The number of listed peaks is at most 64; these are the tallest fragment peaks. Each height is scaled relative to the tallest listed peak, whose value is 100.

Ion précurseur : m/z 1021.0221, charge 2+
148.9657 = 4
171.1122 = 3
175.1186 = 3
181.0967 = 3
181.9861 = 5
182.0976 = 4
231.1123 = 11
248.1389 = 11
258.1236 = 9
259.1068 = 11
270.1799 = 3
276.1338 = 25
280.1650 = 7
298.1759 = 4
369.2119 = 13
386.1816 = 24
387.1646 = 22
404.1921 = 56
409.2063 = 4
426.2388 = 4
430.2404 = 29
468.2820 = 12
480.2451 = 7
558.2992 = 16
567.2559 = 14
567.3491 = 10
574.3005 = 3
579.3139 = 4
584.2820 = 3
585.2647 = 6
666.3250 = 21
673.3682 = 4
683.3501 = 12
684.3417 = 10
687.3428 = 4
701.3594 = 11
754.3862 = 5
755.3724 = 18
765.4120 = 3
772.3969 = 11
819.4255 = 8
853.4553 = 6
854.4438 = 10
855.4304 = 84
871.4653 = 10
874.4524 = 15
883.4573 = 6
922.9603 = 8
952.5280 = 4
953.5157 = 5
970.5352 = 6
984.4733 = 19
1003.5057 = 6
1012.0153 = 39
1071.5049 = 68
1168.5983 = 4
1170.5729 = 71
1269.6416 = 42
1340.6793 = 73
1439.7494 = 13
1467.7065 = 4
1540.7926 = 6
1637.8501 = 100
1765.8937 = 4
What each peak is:
ion	m/z
y1 +R	175.1186
y4 +PAS	430.2404
y5 +Q	558.2992
y6 +E	687.3428
y8 +PA	855.4304
y9 +E	984.4733
y10 +S	1071.5049
y11 +V	1170.5729
y12 +V	1269.6416
y13 +A	1340.6793
y14 +V	1439.7494
y15 +T	1540.7926
y16 +P	1637.8501
y16²⁺	819.4255
y17 +Q	1765.8937
y17²⁺	883.4573
b2 +QF	276.1338
b3 +Q	404.1921
b6 +PTV	701.3594
b7 +A	772.3969
b8 +V	871.4653
b9 +V	970.5352
y17-H2O²⁺	874.4524
b2-H2O	258.1236
b2-NH3	259.1068
b3-H2O	386.1816
b3-NH3	387.1646
b5-H2O	584.2820
b5-NH3	585.2647
b6-H2O	683.3501
b7-H2O	754.3862
b7-NH3	755.3724
b8-H2O	853.4553
b8-NH3	854.4438
b9-H2O	952.5280
b9-NH3	953.5157
b11-H2O	1168.5983
a2	248.1389
a6	673.3682
parent-H2O²⁺	1012.0153
int. VA	171.1122
int. VAV	270.1799
int. PTV-H2O	280.1650
int. PTV	298.1759
int. PTVA	369.2119
int. PTVAV	468.2820
int. PTVAVV	567.3491
Best hit: QFQPTVAVVSEPAEQPASR 0.99
PTMs: none
Formula: C89H141N25O30
Calculated mass: 2040.0276 Da
Mass error: +1.0 ppm
Matched intensity: 89%
Bonds covered: 14 of 18
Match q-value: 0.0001
Observed mass: 2040.030 Da
Order taken from the database: Q1-F2, P12-A13, P16-S18

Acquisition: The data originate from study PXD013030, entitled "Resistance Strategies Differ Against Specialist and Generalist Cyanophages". Recorded for this sample: organism: Synechococcus; treatment: cyanophage infection. The proteins underwent trypsin digestion. Acquisition: HCD on Q Exactive.